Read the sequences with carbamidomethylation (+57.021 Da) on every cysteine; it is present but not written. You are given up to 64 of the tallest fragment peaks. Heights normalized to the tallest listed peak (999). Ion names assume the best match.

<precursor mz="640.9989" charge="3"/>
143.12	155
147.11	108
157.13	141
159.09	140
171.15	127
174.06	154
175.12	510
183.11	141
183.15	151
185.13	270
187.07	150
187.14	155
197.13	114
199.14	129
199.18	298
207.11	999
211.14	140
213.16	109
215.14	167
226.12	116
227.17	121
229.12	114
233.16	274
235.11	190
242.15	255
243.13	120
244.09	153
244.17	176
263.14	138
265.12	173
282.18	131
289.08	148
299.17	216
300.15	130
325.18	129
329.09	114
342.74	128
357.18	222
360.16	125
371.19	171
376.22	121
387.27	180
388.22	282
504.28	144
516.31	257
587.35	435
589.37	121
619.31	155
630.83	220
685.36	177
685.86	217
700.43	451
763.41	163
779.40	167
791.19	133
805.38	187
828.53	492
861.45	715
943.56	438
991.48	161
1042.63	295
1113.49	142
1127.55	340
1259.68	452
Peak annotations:
| m/z | ion |
|---|---|
| 175.12 | y1 |
| 207.11 | a2 |
| 235.11 | b2 |
| 299.17 | int. GLQ |
| 300.15 | int. EGL |
| 387.27 | y3 |
| 516.31 | y4 |
| 587.35 | y5 |
| 685.36 | y12-18(2+) |
| 685.86 | y12-17(2+) |
| 700.43 | y6 |
| 828.53 | y7 |
| 943.56 | y8 |
| 1042.63 | y9 |
| 1259.68 | y11 |
Candidate: AYEGLQGCVDKLAEVLR
Certainty: 0.99
Elemental formula: C83H137N23O27S | Monoisotopic mass: 1919.9775 Da | Error: -1.4 ppm | Bonds covered: 10 of 16 | Source protein: Phosphomevalonate kinase (MMYC01_210387, A0A175VRM1) | Neutral mass: 1919.975 Da | Order not fixed by the main ion series: A1-Y2, E3-Q6, G7-C8, V15-L16

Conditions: The sample is from Madurella mycetomatis. Experimental condition: strain: MM55; material: mycelia; treatment: iron limitation; time: 7 days; medium: iron-deplete yeast nitrogen base with glucose and glutamine, pH 6.5; extract: SDS lysate, FASP tryptic digest. Digestion protease: trypsin. The fragmentation method was HCD, and the measurements were made on Q Exactive.